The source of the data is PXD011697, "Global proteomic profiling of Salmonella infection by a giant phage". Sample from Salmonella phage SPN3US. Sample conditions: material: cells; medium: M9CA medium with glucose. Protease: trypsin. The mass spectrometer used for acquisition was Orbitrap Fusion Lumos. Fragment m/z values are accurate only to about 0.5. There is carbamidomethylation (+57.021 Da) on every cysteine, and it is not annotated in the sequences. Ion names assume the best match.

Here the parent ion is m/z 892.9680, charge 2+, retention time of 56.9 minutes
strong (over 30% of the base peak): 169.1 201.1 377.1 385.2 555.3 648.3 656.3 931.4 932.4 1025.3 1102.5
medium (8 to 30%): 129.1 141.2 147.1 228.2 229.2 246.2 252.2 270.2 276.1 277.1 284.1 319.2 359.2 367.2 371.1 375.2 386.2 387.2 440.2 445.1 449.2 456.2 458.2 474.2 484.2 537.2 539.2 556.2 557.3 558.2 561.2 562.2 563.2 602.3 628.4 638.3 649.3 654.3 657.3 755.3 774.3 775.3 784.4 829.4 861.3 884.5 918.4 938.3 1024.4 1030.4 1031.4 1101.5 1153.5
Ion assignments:
| m/z | ion |
|---|---|
| 276.1 | y2 +KE |
| 375.2 | y3 +V |
| 474.2 | y4 +V |
| 561.2 | y5 +S |
| 648.3 | y6 +S |
| 931.4 | y9 +PAD |
| 1030.4 | y10 +V |
| 1101.5 | y11 +A |
| 201.1 | b2 +LS |
| 755.3 | b8 |
| 456.2 | y4-H2O |
| 270.2 | a3 |
| 557.3 | a6 |
| 656.3 | a7 |
Sequence: LSPATDVAVPADSSVVKE 0.99
PTMs: none; Chemical formula: C77H129N19O29; Monoisotopic mass: 1783.9204 Da; Precursor mass error: +0.6 ppm; Explained intensity: 28%; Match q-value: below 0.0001; Neutral mass: 1783.921 Da